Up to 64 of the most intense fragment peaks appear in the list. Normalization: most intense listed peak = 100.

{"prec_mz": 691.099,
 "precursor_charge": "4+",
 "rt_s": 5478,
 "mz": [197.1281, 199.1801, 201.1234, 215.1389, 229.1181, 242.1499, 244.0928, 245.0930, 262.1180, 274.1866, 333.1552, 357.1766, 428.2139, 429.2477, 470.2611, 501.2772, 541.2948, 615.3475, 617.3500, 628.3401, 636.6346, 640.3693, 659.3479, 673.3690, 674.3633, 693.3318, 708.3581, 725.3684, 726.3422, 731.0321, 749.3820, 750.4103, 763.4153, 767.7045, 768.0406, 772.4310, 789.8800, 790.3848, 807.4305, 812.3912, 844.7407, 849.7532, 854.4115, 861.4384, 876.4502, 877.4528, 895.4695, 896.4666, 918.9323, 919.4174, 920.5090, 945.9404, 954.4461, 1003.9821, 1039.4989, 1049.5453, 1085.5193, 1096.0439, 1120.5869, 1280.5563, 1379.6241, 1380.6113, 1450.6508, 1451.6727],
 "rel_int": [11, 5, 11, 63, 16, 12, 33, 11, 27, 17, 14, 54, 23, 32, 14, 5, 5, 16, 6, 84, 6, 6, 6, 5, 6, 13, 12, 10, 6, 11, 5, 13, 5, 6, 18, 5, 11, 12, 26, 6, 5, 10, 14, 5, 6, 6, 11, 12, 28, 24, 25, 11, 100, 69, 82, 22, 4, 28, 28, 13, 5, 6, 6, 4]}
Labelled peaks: 274.1866 -> y(2), 628.3401 -> y(6), 725.3684 -> y(13) 2+, 789.8800 -> y(14) 2+, 854.4115 -> y(15) 2+, 918.9323 -> y(16) 2+, 954.4461 -> y(17) 2+, 636.6346 -> y(17) 3+, 1003.9821 -> y(18) 2+, 1039.4989 -> y(19) 2+, 693.3318 -> y(19) 3+, 1096.0439 -> y(20) 2+, 731.0321 -> y(20) 3+, 849.7532 -> y(23) 3+, 215.1389 -> b(2), 768.0406 -> b(21) 3+, 726.3422 -> y(7)-NH3, 945.9404 -> y(17)-NH3 2+, 197.1281 -> b(2)-H2O, 201.1234 -> internal LD-CO, 229.1181 -> internal LD, 242.1499 -> internal QL, 244.0928 -> internal DQ, 357.1766 -> internal LDQ, 428.2139 -> internal DQLA, 470.2611 -> internal ILDQ, 790.3848 -> y(14) 2+ 13C
Proposed sequence: TILDQLAVAEEEIRGHENDPAGEVR
Certainty: near certain, 99%
Alternative assignments: none
Mods: none
Elemental formula: C116H189N35O43
Calculated monoisotopic mass: 2760.3678 Da
Cleavages seen: 12 of 24
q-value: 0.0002
Source protein: Transcriptional regulator, LysR family (Pden_4118, A1B9I8)
Location: 71-95
Species: Paracoccus denitrificans
Precursor neutral mass: 2760.367 Da
Order taken from the database: T1-I2, L3-Q5, I13-D19, P20-A21, G22-E23, V24-R25

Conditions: The sample material stems from Paracoccus denitrificans SD1. Experimental condition: material: cells. Enzyme: trypsin. MS2 spectra: HCD, acquired on Orbitrap Exploris 480.